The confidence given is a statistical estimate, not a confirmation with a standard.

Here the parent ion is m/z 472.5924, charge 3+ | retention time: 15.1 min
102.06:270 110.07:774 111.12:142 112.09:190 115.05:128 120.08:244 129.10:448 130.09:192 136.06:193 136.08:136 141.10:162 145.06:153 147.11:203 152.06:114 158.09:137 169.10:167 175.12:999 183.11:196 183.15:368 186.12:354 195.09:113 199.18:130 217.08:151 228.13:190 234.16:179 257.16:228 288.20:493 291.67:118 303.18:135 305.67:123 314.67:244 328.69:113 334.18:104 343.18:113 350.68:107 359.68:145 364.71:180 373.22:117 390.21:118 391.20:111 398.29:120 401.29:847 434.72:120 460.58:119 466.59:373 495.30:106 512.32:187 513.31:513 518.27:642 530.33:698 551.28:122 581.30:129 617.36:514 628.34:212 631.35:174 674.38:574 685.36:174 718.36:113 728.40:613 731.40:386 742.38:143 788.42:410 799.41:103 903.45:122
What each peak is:
102.06: immonium E
112.09: immonium R-NH3
115.05: internal-GG
145.06: internal-GS
158.09: y1-NH3+
175.12: y1+
217.08: internal-SE
257.16: b4++
288.20: y2+
305.67: b5-H2O++
314.67: b5++
328.69: y6-H2O++
334.18: b6-H2O++
343.18: b6++
391.20: b8-H2O++
398.29: b3+
401.29: y3+
434.72: b9-H2O++
466.59: precursor-H2O+++
495.30: b4-H2O+
512.32: y4-H2O+
513.31: b4+
530.33: y4+
617.36: y5+
628.34: b5+
674.38: y6+
685.36: b6+
731.40: y7+
742.38: b7+
788.42: y8+
799.41: b8+
903.45: y9+
Rank 1: RKLDDGGGSELIR (near certain)
Modified residues: none; Calculated mass: 1414.7528 Da; Error: +1.8 ppm; Bonds covered: 10 of 12; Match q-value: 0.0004; Protein match: Regulatory protein VirG (CCNA_01240, A0A0H3C6V8); Organism: Caulobacter vibrioides

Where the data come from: Sample source (organism): Caulobacter vibrioides NA1000. The sample: strain: NA1000; material: cells; genotype: wild type; time: exponential phase; medium: PYE; extract: SCX fraction, IMAC phosphopeptide enrichment. Protease: trypsin. Instrument: Q Exactive; fragmentation: HCD.